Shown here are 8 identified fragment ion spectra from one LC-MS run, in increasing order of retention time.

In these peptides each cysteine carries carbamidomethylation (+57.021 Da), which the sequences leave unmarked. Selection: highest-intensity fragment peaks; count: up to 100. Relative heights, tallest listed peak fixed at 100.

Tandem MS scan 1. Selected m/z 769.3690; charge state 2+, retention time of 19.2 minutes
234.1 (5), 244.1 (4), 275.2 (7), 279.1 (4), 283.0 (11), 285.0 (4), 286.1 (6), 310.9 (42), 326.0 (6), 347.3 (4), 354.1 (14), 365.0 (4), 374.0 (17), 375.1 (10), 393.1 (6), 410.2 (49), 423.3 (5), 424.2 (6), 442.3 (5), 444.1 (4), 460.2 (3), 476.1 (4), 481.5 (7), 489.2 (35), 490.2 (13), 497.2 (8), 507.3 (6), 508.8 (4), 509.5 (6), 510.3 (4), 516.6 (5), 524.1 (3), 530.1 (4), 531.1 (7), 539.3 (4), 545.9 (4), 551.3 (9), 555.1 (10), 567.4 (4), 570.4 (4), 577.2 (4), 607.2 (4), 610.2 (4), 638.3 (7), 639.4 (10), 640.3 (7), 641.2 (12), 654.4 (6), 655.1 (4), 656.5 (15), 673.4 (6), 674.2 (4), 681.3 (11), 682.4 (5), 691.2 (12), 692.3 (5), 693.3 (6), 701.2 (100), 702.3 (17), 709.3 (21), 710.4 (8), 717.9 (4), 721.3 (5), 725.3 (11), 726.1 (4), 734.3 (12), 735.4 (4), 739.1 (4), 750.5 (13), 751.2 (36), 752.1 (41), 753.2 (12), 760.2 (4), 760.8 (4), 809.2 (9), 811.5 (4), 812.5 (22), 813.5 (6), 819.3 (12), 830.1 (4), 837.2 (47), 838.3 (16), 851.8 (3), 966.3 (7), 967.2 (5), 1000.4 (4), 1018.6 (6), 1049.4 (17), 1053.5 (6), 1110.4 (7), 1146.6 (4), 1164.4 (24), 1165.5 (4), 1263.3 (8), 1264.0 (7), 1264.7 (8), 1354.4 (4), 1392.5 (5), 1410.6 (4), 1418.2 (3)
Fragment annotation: 275.2: y2 | 374.0: y3 | 410.2: b4-H2O or b8-H2O 2+ | 489.2: y4 | 490.2: y4 isotope | 555.1: b6-NH3 | 691.2: b7-H2O | 701.2: y6 | 702.3: y6 isotope | 709.3: b7 | 710.4: b7 isotope | 734.3: y13 2+ | 819.3: b8-H2O | 837.2: b8 | 838.3: b8 isotope | 966.3: y8 | 967.2: y8 isotope | 1049.4: b10 | 1053.5: y9 | 1110.4: y10 | 1164.4: b11 | 1165.5: b11 isotope | 1263.3: b12
Putative peptide: ALNEGSHQPDDVQK, secure
Modified residues: none
Precursor error: +4.3 ppm

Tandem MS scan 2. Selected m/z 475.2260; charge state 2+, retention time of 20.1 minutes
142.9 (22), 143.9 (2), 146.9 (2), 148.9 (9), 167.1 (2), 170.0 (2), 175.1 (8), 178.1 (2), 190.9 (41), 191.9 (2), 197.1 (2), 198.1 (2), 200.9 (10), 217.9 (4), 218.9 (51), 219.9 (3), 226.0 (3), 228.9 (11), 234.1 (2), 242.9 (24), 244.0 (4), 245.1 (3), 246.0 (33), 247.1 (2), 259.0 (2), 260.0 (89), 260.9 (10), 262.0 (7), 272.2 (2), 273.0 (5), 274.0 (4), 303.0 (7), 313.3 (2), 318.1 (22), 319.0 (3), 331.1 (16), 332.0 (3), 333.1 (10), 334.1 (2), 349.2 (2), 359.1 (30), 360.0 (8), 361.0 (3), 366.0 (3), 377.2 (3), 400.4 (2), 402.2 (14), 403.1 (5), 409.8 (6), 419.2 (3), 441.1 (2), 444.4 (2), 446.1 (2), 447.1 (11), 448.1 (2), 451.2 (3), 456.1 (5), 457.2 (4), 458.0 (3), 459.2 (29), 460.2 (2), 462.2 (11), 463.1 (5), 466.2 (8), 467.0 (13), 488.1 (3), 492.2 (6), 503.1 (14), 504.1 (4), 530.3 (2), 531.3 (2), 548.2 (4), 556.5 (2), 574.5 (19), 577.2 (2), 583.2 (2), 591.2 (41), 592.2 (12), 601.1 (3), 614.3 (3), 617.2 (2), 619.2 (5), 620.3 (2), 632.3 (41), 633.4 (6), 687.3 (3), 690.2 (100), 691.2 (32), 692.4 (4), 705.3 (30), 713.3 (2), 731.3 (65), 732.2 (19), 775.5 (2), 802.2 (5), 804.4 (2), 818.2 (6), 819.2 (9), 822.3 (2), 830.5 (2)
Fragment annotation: 175.1: y1 | 242.9: b2-NH3 | 260.0: b2 | 331.1: a3 | 333.1: y3 | 359.1: b3 | 360.0: b3 isotope | 462.2: y4 | 463.1: y4 isotope | 466.2: parent-H2O 2+ | 488.1: b4 | 591.2: y5 | 592.2: y5 isotope | 617.2: b5 | 690.2: y6 | 691.2: y6 isotope | 818.2: y7
Putative peptide: MQVEEASR, secure
Modified residues: none
Precursor error: +4.2 ppm

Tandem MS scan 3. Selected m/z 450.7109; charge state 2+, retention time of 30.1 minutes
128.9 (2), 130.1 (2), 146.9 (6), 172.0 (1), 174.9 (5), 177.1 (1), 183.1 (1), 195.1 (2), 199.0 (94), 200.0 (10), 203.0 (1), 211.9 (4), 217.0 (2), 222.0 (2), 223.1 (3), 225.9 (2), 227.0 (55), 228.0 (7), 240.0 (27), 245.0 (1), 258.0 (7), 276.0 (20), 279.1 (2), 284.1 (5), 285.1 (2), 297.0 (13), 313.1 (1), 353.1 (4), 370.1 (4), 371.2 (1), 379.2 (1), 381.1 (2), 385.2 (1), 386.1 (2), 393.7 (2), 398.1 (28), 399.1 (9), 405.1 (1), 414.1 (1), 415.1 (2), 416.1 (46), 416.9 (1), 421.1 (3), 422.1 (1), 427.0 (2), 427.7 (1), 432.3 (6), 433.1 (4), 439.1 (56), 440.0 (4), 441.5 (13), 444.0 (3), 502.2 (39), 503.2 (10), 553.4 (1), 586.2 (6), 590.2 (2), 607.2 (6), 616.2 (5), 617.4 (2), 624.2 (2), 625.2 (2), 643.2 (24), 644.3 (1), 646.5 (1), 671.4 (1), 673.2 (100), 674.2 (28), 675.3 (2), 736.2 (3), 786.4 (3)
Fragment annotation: 146.9: y1 | 240.0: b2-H2O | 276.0: y2 | 297.0: b3-H2O | 386.1: y6 2+ | 421.1: y3-H2O | 439.1: y3 | 440.0: y3 isotope | 441.5: parent-H2O 2+ | 444.0: b4-H2O | 586.2: y4 | 607.2: b5-H2O | 643.2: y5 | 644.3: y5 isotope | 736.2: b6-H2O
Putative peptide: EQGFYEK, secure
Modified residues: none
Precursor error: +5.3 ppm

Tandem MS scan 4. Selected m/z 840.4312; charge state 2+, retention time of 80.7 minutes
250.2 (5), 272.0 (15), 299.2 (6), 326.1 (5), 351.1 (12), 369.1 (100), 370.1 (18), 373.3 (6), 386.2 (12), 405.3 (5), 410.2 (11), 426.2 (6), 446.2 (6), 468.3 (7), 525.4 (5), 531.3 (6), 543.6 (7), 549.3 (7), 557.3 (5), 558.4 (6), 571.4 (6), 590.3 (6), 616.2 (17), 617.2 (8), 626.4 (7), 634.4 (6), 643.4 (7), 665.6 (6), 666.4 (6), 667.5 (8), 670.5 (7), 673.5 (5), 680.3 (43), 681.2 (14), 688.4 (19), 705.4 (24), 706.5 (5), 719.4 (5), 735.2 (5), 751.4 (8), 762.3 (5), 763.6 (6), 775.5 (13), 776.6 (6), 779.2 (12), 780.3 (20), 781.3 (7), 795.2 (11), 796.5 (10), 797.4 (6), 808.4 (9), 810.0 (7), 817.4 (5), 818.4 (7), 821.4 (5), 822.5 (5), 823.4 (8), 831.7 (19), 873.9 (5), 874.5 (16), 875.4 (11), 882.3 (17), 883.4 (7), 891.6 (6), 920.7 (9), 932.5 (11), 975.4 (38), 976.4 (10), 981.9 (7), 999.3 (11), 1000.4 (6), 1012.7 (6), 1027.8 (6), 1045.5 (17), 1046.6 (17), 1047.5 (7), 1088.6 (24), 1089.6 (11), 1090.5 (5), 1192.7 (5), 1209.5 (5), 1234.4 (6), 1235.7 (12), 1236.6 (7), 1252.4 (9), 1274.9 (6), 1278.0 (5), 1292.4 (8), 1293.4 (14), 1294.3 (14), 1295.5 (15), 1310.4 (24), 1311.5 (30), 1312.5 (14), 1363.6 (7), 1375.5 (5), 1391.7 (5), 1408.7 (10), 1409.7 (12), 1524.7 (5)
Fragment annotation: 272.0: y2 or a3 | 369.1: y3-NH3 | 370.1: y3-NH3 isotope | 386.2: y3 | 410.2: b4-H2O | 446.2: y7 2+ | 557.3: b5-H2O | 558.4: b5-NH3 | 688.4: b6 | 705.4: y5 | 706.5: y5 isotope | 817.4: y6-NH3 | 818.4: a8 | 831.7: parent-H2O 2+ | 975.4: b9 | 976.4: b9 isotope | 1088.6: y9-NH3 | 1089.6: y9-NH3 isotope | 1235.7: y10-NH3 | 1236.6: y10-NH3 isotope | 1252.4: y10 | 1363.6: y11-NH3 | 1391.7: b12-NH3 | 1408.7: b12
Putative peptide: EAVQFLTGEYRNPR, secure
Modified residues: none
Precursor error: +3.1 ppm

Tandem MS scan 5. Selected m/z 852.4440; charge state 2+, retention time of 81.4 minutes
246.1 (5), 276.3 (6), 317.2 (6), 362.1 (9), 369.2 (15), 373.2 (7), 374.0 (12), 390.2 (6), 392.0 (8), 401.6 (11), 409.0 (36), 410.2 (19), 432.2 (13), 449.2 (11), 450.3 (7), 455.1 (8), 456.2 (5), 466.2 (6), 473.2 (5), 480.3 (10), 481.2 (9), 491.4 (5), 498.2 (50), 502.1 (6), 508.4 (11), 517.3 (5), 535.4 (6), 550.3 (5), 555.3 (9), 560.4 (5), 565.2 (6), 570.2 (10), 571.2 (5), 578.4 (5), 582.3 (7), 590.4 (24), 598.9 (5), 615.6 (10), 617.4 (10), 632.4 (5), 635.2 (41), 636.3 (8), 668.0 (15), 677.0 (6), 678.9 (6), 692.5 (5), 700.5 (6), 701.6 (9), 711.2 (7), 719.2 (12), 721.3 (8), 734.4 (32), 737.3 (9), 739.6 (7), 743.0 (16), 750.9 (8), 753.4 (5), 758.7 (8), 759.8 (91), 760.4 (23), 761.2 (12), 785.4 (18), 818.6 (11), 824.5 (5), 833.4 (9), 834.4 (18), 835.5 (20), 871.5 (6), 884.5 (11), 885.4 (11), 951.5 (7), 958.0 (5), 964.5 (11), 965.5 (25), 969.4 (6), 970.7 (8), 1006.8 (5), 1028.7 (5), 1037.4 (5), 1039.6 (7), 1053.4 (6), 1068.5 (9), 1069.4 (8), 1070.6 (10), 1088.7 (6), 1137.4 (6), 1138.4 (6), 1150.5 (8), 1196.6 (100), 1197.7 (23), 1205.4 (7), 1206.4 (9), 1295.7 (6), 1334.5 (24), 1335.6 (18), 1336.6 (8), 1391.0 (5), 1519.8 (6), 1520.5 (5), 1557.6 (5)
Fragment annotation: 362.1: y4 | 369.2: b4 | 432.2: y5-NH3 | 449.2: y5 | 466.2: b5 | 535.4: b6-H2O | 560.4: y6-H2O | 578.4: y6 | 635.2: y7 | 636.3: y7 isotope | 668.0: y14 2+ | 721.3: b8-H2O | 734.4: y8 | 759.8: y16 2+ | 833.4: y9 | 951.5: b10-H2O | 964.5: y10 | 969.4: b10 | 1068.5: b11 | 1150.5: y12 | 1334.5: y14 | 1335.6: y14 isotope
Putative peptide: IAPSPSSVMVVGESGTGK via the M+1 peak, probable; alternatively MNYVPEPEKIEAGVK, outside chance
Different peptides fit this precursor.
Modified residues: none

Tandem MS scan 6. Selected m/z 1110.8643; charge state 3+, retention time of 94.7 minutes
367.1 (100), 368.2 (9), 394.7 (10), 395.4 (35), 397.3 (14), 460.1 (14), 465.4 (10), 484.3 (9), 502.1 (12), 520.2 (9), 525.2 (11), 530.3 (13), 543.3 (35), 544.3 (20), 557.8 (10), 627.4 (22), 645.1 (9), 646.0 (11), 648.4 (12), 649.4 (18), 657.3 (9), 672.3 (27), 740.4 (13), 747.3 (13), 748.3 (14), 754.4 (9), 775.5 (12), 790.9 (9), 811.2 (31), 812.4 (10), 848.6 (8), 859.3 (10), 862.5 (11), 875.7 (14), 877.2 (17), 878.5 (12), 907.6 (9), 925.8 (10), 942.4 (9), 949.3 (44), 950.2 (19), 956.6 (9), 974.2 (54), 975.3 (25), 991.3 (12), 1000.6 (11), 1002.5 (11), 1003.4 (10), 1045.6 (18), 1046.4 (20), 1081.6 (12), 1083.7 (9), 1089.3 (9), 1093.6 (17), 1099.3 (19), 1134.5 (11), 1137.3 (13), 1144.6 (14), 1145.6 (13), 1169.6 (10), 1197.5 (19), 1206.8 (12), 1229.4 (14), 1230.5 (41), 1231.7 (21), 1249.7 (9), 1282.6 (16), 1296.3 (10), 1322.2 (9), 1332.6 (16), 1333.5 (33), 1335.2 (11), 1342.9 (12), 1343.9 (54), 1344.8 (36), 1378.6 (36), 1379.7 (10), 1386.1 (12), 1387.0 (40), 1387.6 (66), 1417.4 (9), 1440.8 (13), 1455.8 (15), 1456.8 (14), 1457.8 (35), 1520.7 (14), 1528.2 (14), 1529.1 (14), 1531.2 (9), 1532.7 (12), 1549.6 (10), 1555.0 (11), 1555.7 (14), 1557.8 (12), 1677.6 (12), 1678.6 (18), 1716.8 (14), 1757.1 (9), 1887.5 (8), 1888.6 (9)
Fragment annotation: 395.4: b4 | 502.1: y4-H2O | 520.2: y4 | 627.4: b6-H2O or y15-H2O 3+ | 645.1: b6 | 648.4: y5 | 811.2: y6 | 949.3: y15 2+ | 974.2: y7 | 975.3: y7 isotope | 1045.6: y8 | 1081.6: y17 2+ | 1144.6: y9 | 1169.6: b11 | 1332.6: b12 | 1343.9: y22 2+ | 1387.6: y23 2+ | 1528.2: b26 2+ | 1557.8: y12
Putative peptide: [Gln->pyro-Glu]-QIGIYSPNGQQYTPQDREQVAYYKEDEK, secure
Modified residues: cyclisation to pyroglutamate on the N-terminus
Precursor error: +7.0 ppm

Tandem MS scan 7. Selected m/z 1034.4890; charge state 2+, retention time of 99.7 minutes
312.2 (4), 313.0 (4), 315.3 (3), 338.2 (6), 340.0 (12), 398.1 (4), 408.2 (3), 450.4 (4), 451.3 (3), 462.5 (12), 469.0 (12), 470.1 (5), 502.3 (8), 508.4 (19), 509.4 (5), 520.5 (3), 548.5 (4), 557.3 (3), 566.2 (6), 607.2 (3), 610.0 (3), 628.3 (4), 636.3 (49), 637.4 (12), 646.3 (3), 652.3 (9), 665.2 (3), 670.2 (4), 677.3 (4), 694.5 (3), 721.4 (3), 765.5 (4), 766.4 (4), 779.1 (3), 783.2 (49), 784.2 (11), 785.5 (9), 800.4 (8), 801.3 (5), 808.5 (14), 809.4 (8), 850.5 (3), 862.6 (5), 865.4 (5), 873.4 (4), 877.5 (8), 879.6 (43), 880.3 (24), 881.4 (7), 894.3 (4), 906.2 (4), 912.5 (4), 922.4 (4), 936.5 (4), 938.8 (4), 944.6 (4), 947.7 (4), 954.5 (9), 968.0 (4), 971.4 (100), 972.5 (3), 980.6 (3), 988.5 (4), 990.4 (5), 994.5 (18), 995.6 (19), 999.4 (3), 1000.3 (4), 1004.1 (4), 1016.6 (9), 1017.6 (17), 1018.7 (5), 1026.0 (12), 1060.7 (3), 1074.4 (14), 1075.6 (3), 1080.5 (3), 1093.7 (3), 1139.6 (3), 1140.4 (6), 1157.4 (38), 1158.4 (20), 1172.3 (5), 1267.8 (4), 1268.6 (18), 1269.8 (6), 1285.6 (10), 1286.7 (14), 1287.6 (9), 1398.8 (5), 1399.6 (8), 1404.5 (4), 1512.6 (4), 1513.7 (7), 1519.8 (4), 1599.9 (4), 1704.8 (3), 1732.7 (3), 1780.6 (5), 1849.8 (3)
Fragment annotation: 312.2: a3 | 338.2: y2 | 340.0: b3 | 469.0: b4 | 470.1: b4 isotope | 508.4: y4 | 509.4: y4 isotope | 636.3: y5 | 637.4: y5 isotope | 652.3: b6-H2O | 670.2: b6 | 783.2: b7 | 784.2: b7 isotope | 808.5: y7 | 809.4: y7 isotope | 879.6: y8 | 894.3: b8-NH3 | 994.5: y9 | 1074.4: b9 | 1075.6: b9 isotope | 1139.6: y10-H2O | 1140.4: y10-NH3 | 1157.4: y10 | 1158.4: y10 isotope | 1268.6: y11-NH3 | 1269.8: y11-NH3 isotope | 1285.6: y11 | 1398.8: y12 | 1512.6: y13
Putative peptide: [Gln->pyro-Glu]-QDIESNLQYDAGDKGIYR, secure
Modified residues: cyclisation to pyroglutamate on the N-terminus
Precursor error: +4.3 ppm

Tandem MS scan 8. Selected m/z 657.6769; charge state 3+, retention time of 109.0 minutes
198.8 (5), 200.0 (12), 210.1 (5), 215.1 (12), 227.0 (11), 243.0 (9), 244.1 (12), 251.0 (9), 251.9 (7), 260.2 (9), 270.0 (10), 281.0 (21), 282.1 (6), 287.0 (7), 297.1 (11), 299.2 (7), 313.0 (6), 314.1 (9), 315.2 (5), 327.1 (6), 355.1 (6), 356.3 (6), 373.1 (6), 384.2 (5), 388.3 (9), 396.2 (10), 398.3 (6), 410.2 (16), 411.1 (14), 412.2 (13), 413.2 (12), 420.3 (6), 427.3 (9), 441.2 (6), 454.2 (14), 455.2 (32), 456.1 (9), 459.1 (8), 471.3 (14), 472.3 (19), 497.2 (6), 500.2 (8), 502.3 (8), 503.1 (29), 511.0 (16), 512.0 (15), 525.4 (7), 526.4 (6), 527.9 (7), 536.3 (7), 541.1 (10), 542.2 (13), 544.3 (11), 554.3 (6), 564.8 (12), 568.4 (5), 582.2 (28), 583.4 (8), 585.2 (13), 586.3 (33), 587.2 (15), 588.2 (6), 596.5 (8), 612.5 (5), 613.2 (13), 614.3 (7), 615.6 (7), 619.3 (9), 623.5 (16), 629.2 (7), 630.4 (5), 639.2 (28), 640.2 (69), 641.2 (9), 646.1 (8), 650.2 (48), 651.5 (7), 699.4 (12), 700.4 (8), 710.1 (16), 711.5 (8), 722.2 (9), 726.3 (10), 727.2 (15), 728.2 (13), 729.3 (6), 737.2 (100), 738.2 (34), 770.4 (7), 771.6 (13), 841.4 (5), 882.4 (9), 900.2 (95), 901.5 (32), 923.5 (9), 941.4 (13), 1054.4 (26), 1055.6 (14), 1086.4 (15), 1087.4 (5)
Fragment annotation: 200.0: b2 | 260.2: y2 | 281.0: b3-H2O | 299.2: b3 | 388.3: y3 | 410.2: b4-H2O | 503.1: y4 | 511.0: b5-H2O | 536.3: b10 2+ | 582.2: b6-H2O | 650.2: y5 | 722.2: y12 2+ | 737.2: y6 | 738.2: y6 isotope | 882.4: y7-H2O | 900.2: y7
Putative peptide: QAVETAKETLYSFDQLK, secure
Modified residues: none
Precursor error: +4.7 ppm

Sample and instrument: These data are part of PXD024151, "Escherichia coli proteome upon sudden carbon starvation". Taxon: Escherichia coli. Sample conditions: material: cells. Digest: trypsin. Instrument used: LTQ Orbitrap Elite. Fragmentation used: CID. Low-resolution MS/MS; allow 0.5 m/z on fragment masses.